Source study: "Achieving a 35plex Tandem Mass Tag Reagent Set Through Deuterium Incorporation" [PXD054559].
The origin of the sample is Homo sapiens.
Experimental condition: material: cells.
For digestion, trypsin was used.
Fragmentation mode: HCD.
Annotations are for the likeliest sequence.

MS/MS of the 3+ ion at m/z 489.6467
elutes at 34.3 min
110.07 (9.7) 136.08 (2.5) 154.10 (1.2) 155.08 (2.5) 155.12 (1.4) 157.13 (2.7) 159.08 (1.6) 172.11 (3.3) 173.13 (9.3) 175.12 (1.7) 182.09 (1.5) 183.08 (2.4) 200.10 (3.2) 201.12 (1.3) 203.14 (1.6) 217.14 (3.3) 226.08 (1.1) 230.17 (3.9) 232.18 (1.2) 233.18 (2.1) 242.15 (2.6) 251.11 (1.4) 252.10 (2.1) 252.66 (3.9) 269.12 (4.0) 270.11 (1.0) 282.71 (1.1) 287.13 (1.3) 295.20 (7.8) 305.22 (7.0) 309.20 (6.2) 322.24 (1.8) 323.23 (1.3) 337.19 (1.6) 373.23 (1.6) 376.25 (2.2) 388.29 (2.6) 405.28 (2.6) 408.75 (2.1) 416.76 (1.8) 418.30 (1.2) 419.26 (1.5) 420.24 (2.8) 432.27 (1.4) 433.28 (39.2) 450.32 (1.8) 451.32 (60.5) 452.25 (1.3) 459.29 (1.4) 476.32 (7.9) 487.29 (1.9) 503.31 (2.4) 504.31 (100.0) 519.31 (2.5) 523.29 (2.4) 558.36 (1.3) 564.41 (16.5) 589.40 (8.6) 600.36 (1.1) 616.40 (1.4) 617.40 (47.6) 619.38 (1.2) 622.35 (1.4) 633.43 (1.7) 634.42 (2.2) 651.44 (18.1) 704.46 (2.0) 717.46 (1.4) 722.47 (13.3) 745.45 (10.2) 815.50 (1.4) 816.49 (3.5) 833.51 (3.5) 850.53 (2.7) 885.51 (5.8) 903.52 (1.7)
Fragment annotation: 451.32 (y1); 564.41 (y2); 282.71 (y2^2); 651.44 (y3); 722.47 (y4); 850.53 (y5); 433.28 (b1); 504.31 (b2); 617.40 (b3); 745.45 (b4); 816.49 (b5); 903.52 (b6); 633.43 (y3-H2O); 704.46 (y4-H2O); 833.51 (y5-NH3); 416.76 (y5-H2O^2); 487.29 (b2-NH3); 885.51 (b6-H2O); 405.28 (a1); 476.32 (a2); 589.40 (a3); 717.46 (a4); 159.08 (int AS); 172.11 (int QA-CO); 173.13 (int SI-CO); 200.10 (int QA); 201.12 (int SI); 242.15 (int IQ); 269.12 (int QAS-H2O); 287.13 (int QAS); 305.22 (whole tag)
Candidate peptides:
1) [TMTpro]-QAIQASIK[TMTpro] (near certain)
Modified residues: a TMTpro tag on the N-terminus and a TMTpro tag on K8
Formula: C53[13C]14H117N13[15N]4O18
Explained intensity: 79%
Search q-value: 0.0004
Protein: N-acetylgalactosaminyltransferase 7 (GALNT7, Q86SF2)
Precursor neutral mass: 1465.918 Da
Residues the ladder does not order: none